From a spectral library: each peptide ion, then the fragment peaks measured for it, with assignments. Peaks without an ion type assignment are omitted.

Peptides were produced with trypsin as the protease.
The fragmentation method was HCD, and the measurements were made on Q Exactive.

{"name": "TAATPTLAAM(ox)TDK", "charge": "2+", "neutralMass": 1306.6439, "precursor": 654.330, "mz": [129.102,130.086,145.097,147.113,155.082,171.113,173.092,181.097,199.108,226.118,244.129,300.156,317.183,327.165,345.177,363.186,446.224,450.246,473.238,482.246,510.223,517.260,523.762,559.280,581.256,588.299,645.323,652.296,701.380,765.383,802.433,866.426,881.473,899.484,945.467,963.482,1064.524,1071.573,1135.563], "h": [22,3,51,6,6,8,100,5,15,9,55,8,3,15,20,4,4,3,3,26,8,4,5,9,12,9,4,16,3,14,5,10,4,45,5,64,7,5,6], "label": ["y1-H2O+","y1-NH3+","a2+","y1+","b2-H2O+","int(TP-CO)","b2+","int(TP-H2O)","int(TP)","b3-H2O+","b3+","int(TPT)","a4+","b4-H2O+","b4+","y3+","y4-CH4SO+","y9-CH4SO++","y9-H2O++","y9++","y4+","y5-CH4SO+","y10-H2O++","y11-H2O++","y5+","y6-CH4SO+","prec-H2O++","y6+","y7-CH4SO+","y7+","y8-CH4SO+","y8+","b10-CH4SO+","y9-CH4SO+","b10+","y9+","y10+","y11-CH4SO+","y11+"]}
How sure: 99%

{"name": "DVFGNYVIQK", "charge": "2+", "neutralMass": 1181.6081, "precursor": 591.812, "mz": [120.081,129.102,130.086,136.075,147.113,187.108,205.098,215.103,242.149,247.145,257.162,258.143,263.139,275.172,278.116,319.140,335.134,377.181,388.255,434.203,482.204,487.324,650.387,764.434,804.423,821.452,968.528], "h": [100,33,13,22,16,95,10,21,8,4,7,17,6,11,4,8,8,4,21,9,5,5,8,7,6,21,18], "label": ["F immonium","y1-H2O+","y1-NH3+","Y immonium","y1+","a2+","int(FG)","b2+","int(IQ)","int(VF)","y2-H2O+","y2-NH3+","int(YV)","y2+","int(NY)","int(FGN)","int(GNY)","int(NYV)","y3+","int(GNYV)","int(FGNY)","y4+","y5+","y6+","y7-NH3+","y7+","y8+"]}
How sure: 99%